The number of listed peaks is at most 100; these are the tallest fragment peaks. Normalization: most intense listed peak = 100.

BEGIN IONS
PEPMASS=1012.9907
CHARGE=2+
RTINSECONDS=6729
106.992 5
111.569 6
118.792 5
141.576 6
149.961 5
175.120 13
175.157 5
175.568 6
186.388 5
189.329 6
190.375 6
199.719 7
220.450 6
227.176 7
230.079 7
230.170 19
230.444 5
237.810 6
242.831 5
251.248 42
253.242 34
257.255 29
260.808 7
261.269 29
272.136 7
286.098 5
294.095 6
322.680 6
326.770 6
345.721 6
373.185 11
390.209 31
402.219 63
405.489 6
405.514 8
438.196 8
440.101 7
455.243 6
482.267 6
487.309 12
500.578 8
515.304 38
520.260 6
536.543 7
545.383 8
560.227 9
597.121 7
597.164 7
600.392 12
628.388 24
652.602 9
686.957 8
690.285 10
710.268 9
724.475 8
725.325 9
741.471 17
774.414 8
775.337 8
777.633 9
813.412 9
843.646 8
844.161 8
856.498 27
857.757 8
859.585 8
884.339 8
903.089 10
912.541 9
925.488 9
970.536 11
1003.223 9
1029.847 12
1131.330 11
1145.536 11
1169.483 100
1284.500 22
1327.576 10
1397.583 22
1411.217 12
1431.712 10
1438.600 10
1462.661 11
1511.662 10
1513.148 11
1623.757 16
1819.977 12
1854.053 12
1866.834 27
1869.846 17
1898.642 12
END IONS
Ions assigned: 1169.483 [y11], 402.219 [b2], 515.304 [b3], 390.209 [y3], 856.498 [b6], 628.388 [b4], 1397.583 [y13], 1284.500 [y12], 230.170 [tag ion], 741.471 [b5], 1623.757 [y15], 175.120 [y1], 487.309 [a3], 600.392 [a4], 373.185 [y3-NH3], 970.536 [b8], 690.285 [y13-H2O^2], 725.325 [y6], 230.079 [int DGG], 272.136 [y2-NH3]
Proposed peptides:
1. [TMT6plex]-GDIIIDGGNSEYGDTNR (0.99)
Elemental formula: C81[13C]4H134N23[15N]O33
Calculated mass: 2023.9650 Da
Explained intensity: 41%
Bond coverage: 9 of 16
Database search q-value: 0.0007
Organism: Mytilus galloprovincialis
Order not fixed by the main ion series: G1-D2, N9-E11, Y12-D14, T15-N16

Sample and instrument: The sample is from Mytilus galloprovincialis. The sample: run type: fraction series; material: gills; mixed conditions: control, solvent control (acetone) and TDCPP 10 µg/L at 7 and 28 days; extract: high pH reversed-phase peptide fraction; fraction: fraction 1. Digestion protease: trypsin. Data acquired on LTQ Orbitrap Elite.